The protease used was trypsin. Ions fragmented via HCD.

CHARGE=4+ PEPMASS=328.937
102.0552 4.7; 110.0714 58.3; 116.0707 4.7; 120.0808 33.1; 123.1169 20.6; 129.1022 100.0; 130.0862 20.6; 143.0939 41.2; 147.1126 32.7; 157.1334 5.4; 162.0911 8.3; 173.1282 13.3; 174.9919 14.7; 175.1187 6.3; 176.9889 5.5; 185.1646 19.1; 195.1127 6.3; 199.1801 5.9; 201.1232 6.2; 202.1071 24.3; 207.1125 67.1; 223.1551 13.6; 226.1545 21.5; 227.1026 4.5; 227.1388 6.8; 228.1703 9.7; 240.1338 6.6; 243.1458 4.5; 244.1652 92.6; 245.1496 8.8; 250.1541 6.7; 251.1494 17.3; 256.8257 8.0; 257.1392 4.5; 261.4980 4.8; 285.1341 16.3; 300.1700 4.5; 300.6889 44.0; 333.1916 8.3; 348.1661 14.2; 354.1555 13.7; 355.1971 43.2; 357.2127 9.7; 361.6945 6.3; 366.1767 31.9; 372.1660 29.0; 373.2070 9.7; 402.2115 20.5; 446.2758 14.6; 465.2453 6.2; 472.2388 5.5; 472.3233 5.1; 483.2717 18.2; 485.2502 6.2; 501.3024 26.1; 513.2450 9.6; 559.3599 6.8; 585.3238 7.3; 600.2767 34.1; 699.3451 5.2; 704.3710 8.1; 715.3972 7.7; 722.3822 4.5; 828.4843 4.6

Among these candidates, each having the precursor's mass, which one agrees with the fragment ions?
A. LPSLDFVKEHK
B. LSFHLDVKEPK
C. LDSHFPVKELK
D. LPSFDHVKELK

Choose B, LSFHLDVKEPK. Counting the matched b and y ions gives 2 for A, 10 for B, 2 for C and 1 for D.

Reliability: near certain
Interpreted peaks:
102.06  imm(E)
110.07  imm(H)
120.08  imm(F)
129.10  y1-H2O
130.09  y1-NH3
147.11  y1
173.13  a2
201.12  b2
226.15  y2-H2O
227.14  y2-NH3
244.17  y2
300.69  y5^2+
354.16  int(SFH-H2O)
355.20  y3-H2O
357.21  int(VKE)
366.18  int(HLD)
372.17  int(SFH)
373.21  y3
465.25  int(HLDV)
472.24  int(DVKE)
483.27  y8^2+
485.25  b4
501.30  y4
513.25  int(FHLD)
715.40  y6
828.48  y7